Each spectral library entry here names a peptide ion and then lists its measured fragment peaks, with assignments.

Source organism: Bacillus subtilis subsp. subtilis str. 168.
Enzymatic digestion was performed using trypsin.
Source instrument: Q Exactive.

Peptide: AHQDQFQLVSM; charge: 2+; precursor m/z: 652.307
```
101.07,21.7% imm Q
102.06,22.0%
104.02,14.3%
104.05,9.2% imm M
106.03,8.0%
110.07,55.2% imm H
120.08,100.0% imm F
129.07,22.6%
129.10,52.4%
130.09,26.2%
130.10,11.6%
133.03,10.1%
136.08,91.2%
138.09,8.8%
147.11,32.8%
150.06,76.4% y1
159.08,11.8%
173.13,22.6%
175.12,53.9%
183.15,25.4%
185.09,7.7%
185.16,12.0%
187.11,15.7%
187.14,10.8%
189.52,7.8%
192.07,67.3%
197.13,10.6%
199.11,8.8%
199.18,37.3%
201.12,9.2%
204.14,23.0%
209.10,17.2% b2
224.04,53.6%
233.17,8.7%
234.14,9.8%
237.09,91.6% y2
237.12,9.3%
240.14,8.9%
249.16,59.8%
270.14,40.7%
274.06,10.3%
277.15,39.6%
288.16,10.2%
359.03,11.1%
360.03,12.0%
364.16,8.7% b6^2
580.25,25.5% b5
691.27,9.2%
727.31,18.6% b6
734.35,22.2%
855.37,66.8% b7
919.42,33.8%
968.45,35.4% b8
```
Confidence: 99%

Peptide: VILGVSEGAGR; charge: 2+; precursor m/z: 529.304
```
102.06,1.4% imm E
110.07,4.4%
129.10,6.4%
130.09,2.0%
136.08,7.9%
138.09,1.6%
143.12,1.2% internal-LG-CO
147.11,2.2%
150.06,1.0%
152.07,3.7%
158.09,2.0% y1-NH3
171.11,5.8% internal-LG
175.12,7.5% y1
181.10,1.5%
185.17,100.0% a2
187.11,1.2% internal-VS
199.18,4.6% internal-IL-CO
201.12,1.2%
205.12,1.0%
209.09,1.1%
211.23,2.0%
213.16,53.5% b2
215.11,1.0% y2-NH3
217.08,1.2% internal-SE
225.16,2.6%
227.18,3.0% internal-IL
232.14,2.2% y2
235.12,2.1%
242.19,1.5%
249.16,2.0%
265.16,3.6%
267.21,1.4%
270.18,6.3% internal-LGV
284.20,2.3% internal-ILG
303.18,1.6% y3
326.25,2.5% b3
341.25,1.2%
345.14,1.3% internal-SEGA
349.16,1.3%
355.20,1.7%
355.27,2.7% a4
360.20,18.1% y4
369.25,3.1%
383.27,5.6% b4
409.23,2.4%
414.22,1.5% y9-H2O^2
454.34,1.0%
489.24,6.4% y5
532.29,2.2%
558.26,1.1% y6-H2O
576.28,48.6% y6
675.35,13.9% y7
714.35,1.5% y8-H2O
732.37,66.7% y8
828.43,1.4% y9-NH3
845.45,96.4% y9
958.54,3.6% y10
999.59,2.3%
```
Confidence: 99%

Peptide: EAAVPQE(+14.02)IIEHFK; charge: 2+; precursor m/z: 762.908
```
101.07,1.8% imm Q
102.06,3.1% a1
104.05,3.9%
110.07,4.3% imm H
114.06,1.9%
115.09,7.5% internal-AA-CO
116.07,4.5%
120.08,10.4% imm F
129.10,6.5% y1-H2O
130.09,4.6% y1-NH3
136.08,8.3%
143.08,6.4% internal-AA
143.12,8.4% internal-AV-CO
147.11,6.8% y1
155.08,3.9%
157.13,9.6%
159.09,1.9%
169.13,3.2% internal-VP-CO
171.11,3.0% internal-AV
173.09,9.5% a2
173.13,8.8%
175.12,3.2%
183.08,4.8% b2-H2O
183.15,2.0%
185.13,15.8%
185.17,3.4%
187.07,2.5%
187.11,6.5%
197.13,2.8% internal-VP
198.12,3.5% internal-PQ-CO
201.09,26.3% b2
201.12,5.7%
211.14,2.8%
213.16,4.1%
215.10,4.4%
226.12,32.9% internal-PQ
233.13,2.0%
234.14,2.6%
244.09,2.2%
244.13,3.1% a3
254.11,19.0% b3-H2O
258.11,21.6%
272.12,73.2% b3
272.16,4.9%
276.17,4.7%
285.14,4.8% internal-HF
294.18,5.2% y2
298.21,19.2%
325.19,8.5% internal-VPQ
329.18,5.9%
341.15,4.7%
343.20,12.0% a4
357.18,5.5%
359.16,3.6%
369.18,11.1% internal-PQE(+14.02)
371.19,4.0% b4
375.17,4.3%
392.16,3.7%
397.28,4.0%
420.22,2.6%
430.23,3.5%
431.24,11.2% y3
440.21,4.5%
458.23,2.2%
482.26,5.4% internal-PQE(+14.02)I
505.25,3.0%
549.27,1.9%
560.29,10.7% y4
595.34,3.7% internal-PQE(+14.02)II
604.32,2.5%
647.27,2.0%
673.37,7.5% y5
724.39,4.4% internal-PQE(+14.02)IIE
786.45,4.2% y6
861.45,9.4%
872.43,2.5%
873.43,5.1%
920.43,2.9%
921.44,4.2%
929.51,13.1% y7
932.42,10.2%
936.43,2.5%
937.43,3.3%
948.48,3.6%
969.50,2.7%
980.42,3.1%
996.42,7.1%
997.43,2.2%
1008.51,10.0%
1040.55,3.9% y8-NH3
1041.53,2.2%
1057.57,2.3% y8
1063.45,4.0%
1066.49,28.1%
1127.46,3.1%
1136.62,1.9%
1154.62,100.0% y9
1162.51,2.4%
1167.53,8.1%
1524.73,12.2%
```
Confidence: 90%